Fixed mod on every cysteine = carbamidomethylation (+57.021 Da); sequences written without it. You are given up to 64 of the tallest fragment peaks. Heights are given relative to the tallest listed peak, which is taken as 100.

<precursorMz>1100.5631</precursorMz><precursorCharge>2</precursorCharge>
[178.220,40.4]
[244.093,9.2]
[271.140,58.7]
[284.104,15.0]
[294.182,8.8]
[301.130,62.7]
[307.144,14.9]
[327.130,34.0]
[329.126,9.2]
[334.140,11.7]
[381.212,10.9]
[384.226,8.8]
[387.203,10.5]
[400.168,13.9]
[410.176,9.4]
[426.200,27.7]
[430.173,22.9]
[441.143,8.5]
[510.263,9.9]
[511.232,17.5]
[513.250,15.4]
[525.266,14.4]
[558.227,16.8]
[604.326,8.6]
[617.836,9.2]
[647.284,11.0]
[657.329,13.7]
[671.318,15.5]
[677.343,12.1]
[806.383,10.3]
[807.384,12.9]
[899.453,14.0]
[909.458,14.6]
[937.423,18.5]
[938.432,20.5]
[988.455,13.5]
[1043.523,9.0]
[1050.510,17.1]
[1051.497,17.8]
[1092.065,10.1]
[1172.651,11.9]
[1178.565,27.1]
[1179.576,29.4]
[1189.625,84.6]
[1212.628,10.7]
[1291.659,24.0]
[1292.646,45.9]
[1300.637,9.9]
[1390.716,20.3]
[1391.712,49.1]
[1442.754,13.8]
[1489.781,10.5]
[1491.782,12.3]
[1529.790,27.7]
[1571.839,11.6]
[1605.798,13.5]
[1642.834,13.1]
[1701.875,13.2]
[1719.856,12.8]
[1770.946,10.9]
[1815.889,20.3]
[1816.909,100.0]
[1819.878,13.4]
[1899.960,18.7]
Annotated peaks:
271.140	b3+
384.226	b4+
387.203	y4-NH3+
677.343	y6+
806.383	y7+
909.458	b9+
937.423	y8+
938.432	y8+ iso1
1050.510	y9+
1092.065	p-NH3++
1178.565	y10+
1179.576	y10+ iso1
1291.659	y11+
1390.716	y12+
1489.781	y13+
1719.856	y15+
1816.909	y16+
Possible sequences:
1) AAQLPN[Deamidated]DVVLQIMELCGATR, probability 75%
Neutral mass: 2199.112 Da

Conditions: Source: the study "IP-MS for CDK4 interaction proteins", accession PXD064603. Organism(s): Homo sapiens. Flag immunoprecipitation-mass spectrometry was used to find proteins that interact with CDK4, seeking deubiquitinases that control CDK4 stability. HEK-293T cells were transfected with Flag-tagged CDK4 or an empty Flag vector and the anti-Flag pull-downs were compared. Sample details: strain: HEK-293T; material: cells; genotype: Flag-CDK4 overexpression; treatment: anti-Flag immunoprecipitation; time: 48 h after transfection; extract: Flag M2-agarose pull-down, SDS-PAGE. Peptides were produced with trypsin as the protease. Acquisition: HCD on Orbitrap Fusion Lumos.